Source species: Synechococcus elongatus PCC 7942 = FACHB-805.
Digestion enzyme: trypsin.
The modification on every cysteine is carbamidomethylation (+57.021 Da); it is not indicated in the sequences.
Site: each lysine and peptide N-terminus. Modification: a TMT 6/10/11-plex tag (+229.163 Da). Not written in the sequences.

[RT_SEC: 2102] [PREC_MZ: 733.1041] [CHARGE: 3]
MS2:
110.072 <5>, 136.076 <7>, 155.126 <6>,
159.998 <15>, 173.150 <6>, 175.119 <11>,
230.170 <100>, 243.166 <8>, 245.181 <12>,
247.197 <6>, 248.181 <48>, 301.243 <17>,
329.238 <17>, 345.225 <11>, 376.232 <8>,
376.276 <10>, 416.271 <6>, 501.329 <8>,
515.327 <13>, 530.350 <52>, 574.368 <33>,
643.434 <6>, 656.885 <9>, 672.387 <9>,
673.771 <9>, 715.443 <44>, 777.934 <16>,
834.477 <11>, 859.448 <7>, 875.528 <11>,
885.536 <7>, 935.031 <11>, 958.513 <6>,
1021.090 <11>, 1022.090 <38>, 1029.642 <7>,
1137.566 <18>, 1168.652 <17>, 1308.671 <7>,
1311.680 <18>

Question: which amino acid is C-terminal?
K, lysine.

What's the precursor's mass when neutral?
Taking the proton mass 1.00728 off the m/z and then multiplying by 3 gives 2196.290 Da.

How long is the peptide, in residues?
The peptide is 16 residues long.

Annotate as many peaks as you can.
376.276 → y1 +K
530.350 → y3 +PG
643.434 → y4 +L
885.536 → y7 +GGQ
1168.652 → y10 +PGE
935.031 → y15++
329.238 → b1 +V
416.271 → b2 +S
672.387 → b5 +QGA
1029.642 → b6 +K
515.327 → b6++
656.885 → b9++ +PGE
777.934 → b12++ +GGQ
834.477 → b13++ +L
301.243 → a1
230.170 → whole tag

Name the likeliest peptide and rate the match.
VSQGAKPGEGGQLPGK (0.99)

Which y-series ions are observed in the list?
y1, y3, y4, y7, y10 and y15.

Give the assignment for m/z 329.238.
The peak at m/z 329.238 comes from b1, that is, the first residue (V), charge 1+.